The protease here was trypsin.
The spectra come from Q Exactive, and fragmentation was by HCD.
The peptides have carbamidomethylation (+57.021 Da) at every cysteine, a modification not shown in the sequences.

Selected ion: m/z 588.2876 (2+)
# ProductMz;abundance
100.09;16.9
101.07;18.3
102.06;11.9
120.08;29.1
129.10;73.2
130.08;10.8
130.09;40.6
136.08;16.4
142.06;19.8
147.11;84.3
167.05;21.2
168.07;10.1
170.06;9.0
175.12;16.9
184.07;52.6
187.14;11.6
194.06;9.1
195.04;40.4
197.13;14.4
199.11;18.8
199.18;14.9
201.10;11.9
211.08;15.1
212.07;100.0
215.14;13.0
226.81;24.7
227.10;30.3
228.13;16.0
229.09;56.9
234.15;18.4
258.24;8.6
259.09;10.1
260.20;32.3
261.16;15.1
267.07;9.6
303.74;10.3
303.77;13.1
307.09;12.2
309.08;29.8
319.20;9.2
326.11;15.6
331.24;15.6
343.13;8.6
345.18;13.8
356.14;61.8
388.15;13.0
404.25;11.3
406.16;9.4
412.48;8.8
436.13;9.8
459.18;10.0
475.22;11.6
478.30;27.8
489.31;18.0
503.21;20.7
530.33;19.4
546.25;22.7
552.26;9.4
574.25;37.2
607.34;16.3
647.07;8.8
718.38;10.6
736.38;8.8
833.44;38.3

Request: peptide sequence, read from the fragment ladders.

The precursor ion at m/z 588.2876 carries charge 2+, so its neutral mass is 1174.561 Da.

y ladder, read from the C-terminal end, beginning with water plus a proton (19.018):
y1 147.11: +128.09 = K
y2 260.20: +113.09 = L/I
y3 331.24: +71.04 = A
y4 478.30: +147.06 = F
y5 607.34: +129.04 = E
y6 736.38: +129.04 = E
y7 833.44: +97.06 = P
Step from the final y ion to the whole peptide (MH+): 342.13 = a gap, left open

b series, reading in from the N-terminus, initial value a proton (1.007):
b2 229.09: +228.08 = a gap, perhaps M + P, or N + N
b3 343.13: +114.04 = N

That gives [228.08 Da]NPEEFALK; these steps do not settle the rest. Read L as L or I.

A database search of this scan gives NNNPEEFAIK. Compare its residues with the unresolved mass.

The gap of 228.08 is NN, calculated 228.086.
Peptide mass: 1174.562 Da (calculated).

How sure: high, 99%
Fragment annotation:
  212.07 b2-17
  147.11 y1
  129.10 y1-18
  356.14 PEE internal
  229.09 b2
  130.09 y1-17
  833.44 y7
  574.25 PEEFA internal
  260.20 y2
  120.08 immonium F
  478.30 y4
  503.21 PEEF internal
  607.34 y5
  326.11 b3-17
  331.24 y3
  211.08 b2-18
  102.06 immonium E
  201.10 a2
  718.38 y6-18
  736.38 y6
  343.13 b3